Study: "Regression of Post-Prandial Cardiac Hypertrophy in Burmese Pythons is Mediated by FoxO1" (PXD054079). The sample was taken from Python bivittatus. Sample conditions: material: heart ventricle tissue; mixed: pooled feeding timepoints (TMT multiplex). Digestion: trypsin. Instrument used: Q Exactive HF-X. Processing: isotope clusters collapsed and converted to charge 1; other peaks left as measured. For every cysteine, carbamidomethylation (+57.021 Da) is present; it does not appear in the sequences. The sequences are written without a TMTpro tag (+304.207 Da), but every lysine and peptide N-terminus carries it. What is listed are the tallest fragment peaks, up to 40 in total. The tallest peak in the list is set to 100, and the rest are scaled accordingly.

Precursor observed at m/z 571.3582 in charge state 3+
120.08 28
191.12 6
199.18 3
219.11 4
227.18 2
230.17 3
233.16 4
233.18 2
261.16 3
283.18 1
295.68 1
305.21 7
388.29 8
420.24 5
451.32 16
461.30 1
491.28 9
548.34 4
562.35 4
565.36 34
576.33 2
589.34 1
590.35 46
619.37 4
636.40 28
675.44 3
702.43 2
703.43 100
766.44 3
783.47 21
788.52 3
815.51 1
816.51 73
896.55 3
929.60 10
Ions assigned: 451.32 [y1+ +K], 565.36 [y2+ +N], 283.18 [y2++], 636.40 [y3+ +A], 783.47 [y4+ +F], 896.55 [y5+ +I], 420.24 [b1+ +D], 491.28 [b2+ +A], 590.35 [b3+ +V], 703.43 [b4+ +L], 816.51 [b5+ +L], 929.60 [b6+ +I], 548.34 [y2-NH3+], 619.37 [y3-NH3+], 766.44 [y4-NH3+], 562.35 [a3+], 675.44 [a4+], 788.52 [a5+], 191.12 [int FA-CO], 199.18 [int LL-CO], 219.11 [int FA], 227.18 [int LL], 233.16 [int IF-CO], 261.16 [int IF], 120.08 [Imm-F], 305.21 [cleaved tag]
Interpretation: DAVLLIFANK [very strong, 99%]
Mass error: -0.1 ppm | Source protein: ADP-ribosylation factor (ARF4, A0A9F2PMG4) | Precursor neutral mass: 1711.053 Da | Residues whose order the peaks leave open: none